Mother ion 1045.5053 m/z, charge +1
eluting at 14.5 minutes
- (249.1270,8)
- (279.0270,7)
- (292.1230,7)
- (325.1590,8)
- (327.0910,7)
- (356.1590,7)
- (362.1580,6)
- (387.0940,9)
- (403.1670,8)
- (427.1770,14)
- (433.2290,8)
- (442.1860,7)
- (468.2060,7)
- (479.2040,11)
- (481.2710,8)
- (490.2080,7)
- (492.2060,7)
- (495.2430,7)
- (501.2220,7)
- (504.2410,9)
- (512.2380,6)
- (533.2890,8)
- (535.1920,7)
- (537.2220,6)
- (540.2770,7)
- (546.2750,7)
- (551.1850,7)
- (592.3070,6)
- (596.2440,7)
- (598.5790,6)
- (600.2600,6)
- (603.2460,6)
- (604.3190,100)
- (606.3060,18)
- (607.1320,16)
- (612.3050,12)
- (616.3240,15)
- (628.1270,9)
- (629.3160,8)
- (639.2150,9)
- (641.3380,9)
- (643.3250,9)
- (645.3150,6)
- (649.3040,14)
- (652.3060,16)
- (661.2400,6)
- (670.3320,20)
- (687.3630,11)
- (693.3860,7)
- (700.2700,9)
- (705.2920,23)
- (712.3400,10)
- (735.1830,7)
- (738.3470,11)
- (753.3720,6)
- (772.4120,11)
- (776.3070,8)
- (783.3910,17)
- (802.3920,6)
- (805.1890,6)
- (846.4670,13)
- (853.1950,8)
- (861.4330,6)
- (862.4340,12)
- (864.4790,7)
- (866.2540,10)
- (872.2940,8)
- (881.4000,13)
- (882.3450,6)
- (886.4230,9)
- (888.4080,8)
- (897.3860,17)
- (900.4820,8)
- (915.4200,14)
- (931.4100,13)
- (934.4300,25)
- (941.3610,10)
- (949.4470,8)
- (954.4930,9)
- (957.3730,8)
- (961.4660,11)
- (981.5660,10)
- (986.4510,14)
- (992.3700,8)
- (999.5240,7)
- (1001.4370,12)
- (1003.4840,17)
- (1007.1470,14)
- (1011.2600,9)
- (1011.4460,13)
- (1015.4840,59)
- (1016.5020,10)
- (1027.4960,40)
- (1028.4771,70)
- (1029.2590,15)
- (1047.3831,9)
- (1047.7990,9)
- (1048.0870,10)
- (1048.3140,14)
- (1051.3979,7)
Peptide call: SPQEARNML (prob. 98%)
Elemental formula: C42H72N14O15S
Explained intensity: 23%
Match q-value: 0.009
Protein match: Cleavage stimulation factor subunit 2 (CSTF2, P33240)
Location: 154-162
Identified fragments:
| m/z | ion |
|---|---|
| 442.1860 | b4 |
| 533.2890 | y4 |
| 604.3190 | y5 |
| 652.3060 | b6-NH3 |
| 783.3910 | b7 |
| 861.4330 | y7 |
| 897.3860 | b8-NH3 |
| 1027.4960 | precursor-H2O |
| 1028.4771 | precursor-NH3 |

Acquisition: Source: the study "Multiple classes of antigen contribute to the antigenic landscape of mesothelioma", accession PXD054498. The material is from Homo sapiens. Recorded for this sample: material: pleural effusion cells; clinical group: epithelioid malignant pleural mesothelioma; extract: HLA class I peptides (W6/32 immunoprecipitation). Which protease was used? None; the peptides were measured undigested. Tandem mass spectra were obtained on Bruker Daltonics timsTOF series.